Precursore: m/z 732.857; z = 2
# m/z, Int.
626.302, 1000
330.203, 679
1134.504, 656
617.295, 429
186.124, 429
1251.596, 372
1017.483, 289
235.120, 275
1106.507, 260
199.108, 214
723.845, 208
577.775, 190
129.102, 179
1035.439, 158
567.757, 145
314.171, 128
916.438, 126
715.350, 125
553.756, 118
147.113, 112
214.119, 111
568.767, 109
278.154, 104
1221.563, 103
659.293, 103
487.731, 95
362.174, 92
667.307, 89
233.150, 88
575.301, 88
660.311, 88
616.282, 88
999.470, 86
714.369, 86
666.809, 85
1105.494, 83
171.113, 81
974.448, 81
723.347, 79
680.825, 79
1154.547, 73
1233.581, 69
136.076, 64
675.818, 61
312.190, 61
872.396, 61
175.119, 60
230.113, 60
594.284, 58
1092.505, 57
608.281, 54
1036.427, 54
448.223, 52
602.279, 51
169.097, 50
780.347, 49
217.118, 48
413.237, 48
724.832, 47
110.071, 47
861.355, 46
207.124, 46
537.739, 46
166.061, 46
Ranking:
  NVPHTGHEWLM[Oxidation]K (about even)
  NVPHTGHEW[Oxidation]LMK (about even)
These differ only in where the modification sits.
Observed mass: 1463.699 Da
Peak labels, taking the likeliest candidate: 147.113 -> y1 | 916.438 -> y7 | 1017.483 -> y8 | 1154.547 -> y9 | 577.775 -> y9²⁺ | 1251.596 -> y10 | 626.302 -> y10²⁺ | 214.119 -> b2 | 872.396 -> b8 | 129.102 -> y1-H2O | 575.301 -> y4-H2O | 999.470 -> y8-H2O | 568.767 -> y9-H2O²⁺ | 1233.581 -> y10-H2O | 617.295 -> y10-H2O²⁺ | 186.124 -> a2 | 723.845 -> precursor-H2O²⁺ | 207.124 -> int PH-CO | 235.120 -> int PH | 659.293 -> int PHTGHE | 110.071 -> immonium H

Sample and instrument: Experimental condition: organism: Desulfofundulus kuznetsovii; strain: TPOSR; material: cells; genotype: wild type; treatment: electron donor: lactate (control); dose: 20 mM; time: mid-exponential phase; setting: 55 °C. Cleaved with trypsin. MS/MS on Orbitrap Exploris 480, fragmentation by HCD.